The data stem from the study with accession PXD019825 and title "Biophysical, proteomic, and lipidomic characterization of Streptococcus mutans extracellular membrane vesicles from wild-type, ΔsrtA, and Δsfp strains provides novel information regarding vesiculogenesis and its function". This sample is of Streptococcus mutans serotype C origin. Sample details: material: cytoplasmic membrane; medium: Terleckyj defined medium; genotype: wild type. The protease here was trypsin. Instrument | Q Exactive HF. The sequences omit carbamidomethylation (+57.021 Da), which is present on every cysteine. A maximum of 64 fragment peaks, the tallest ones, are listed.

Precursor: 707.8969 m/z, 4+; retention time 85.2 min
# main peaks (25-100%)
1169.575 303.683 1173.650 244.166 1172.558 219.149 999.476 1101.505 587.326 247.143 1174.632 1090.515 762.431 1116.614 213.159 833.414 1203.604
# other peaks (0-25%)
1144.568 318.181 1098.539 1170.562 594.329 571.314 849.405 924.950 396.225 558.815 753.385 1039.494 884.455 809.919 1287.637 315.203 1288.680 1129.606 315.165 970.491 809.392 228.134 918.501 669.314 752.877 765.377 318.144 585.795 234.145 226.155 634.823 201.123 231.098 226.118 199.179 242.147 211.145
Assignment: VGLGTPNRPIGSFLFVGPTGVGKTELSK [0.60]
What each peak is: y(2) (234.145), y(7) (762.431), y(11) (1116.614), y(11) 2+ (558.815), y(12) (1173.650), y(12) 2+ (587.326)